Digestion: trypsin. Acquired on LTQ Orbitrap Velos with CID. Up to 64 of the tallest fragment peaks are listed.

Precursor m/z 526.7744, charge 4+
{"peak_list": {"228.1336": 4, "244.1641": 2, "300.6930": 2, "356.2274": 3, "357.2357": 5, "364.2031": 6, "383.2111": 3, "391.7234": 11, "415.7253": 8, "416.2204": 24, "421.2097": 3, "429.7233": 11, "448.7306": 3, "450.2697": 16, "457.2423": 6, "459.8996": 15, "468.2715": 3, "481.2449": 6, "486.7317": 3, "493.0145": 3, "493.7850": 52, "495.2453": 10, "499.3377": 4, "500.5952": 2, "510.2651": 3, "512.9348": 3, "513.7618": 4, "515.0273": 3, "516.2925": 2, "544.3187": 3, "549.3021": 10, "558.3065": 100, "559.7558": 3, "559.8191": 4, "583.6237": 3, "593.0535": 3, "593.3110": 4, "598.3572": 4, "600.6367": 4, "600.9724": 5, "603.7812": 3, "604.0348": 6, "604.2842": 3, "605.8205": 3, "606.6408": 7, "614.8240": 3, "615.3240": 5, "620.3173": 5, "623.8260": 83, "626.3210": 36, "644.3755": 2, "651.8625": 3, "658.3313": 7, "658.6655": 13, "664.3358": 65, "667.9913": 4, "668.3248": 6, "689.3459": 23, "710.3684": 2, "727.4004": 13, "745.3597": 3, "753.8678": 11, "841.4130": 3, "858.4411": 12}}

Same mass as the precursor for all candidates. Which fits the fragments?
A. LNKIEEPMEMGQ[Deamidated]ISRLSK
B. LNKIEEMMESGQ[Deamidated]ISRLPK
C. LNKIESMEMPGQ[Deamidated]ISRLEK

Answer: B, LNKIEEMMESGQ[Deamidated]ISRLPK. Totals of matched b and y ions: 11 for A, 22 for B and 8 for C.

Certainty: 0.95
Labelled peaks:
228.13  b2
244.16  y2
300.69  y5 2+
356.23  b3
357.24  y6 2+
364.20  b6 2+
416.22  y11 3+
421.21  b7-NH3 2+
429.72  b7 2+
450.27  y8 2+
459.90  y12 3+
486.73  b8-NH3 2+
493.79  y9 2+
495.25  b8 2+
549.30  y10-H2O 2+
558.31  y10 2+
583.62  y15 3+
598.36  b5
614.82  y11-H2O 2+
623.83  y11 2+
626.32  y16 3+
664.34  y17 3+
689.35  y12 2+
710.37  b6-NH3
727.40  b6
745.36  y13-NH3 2+
753.87  y13 2+
841.41  b7-NH3
858.44  b7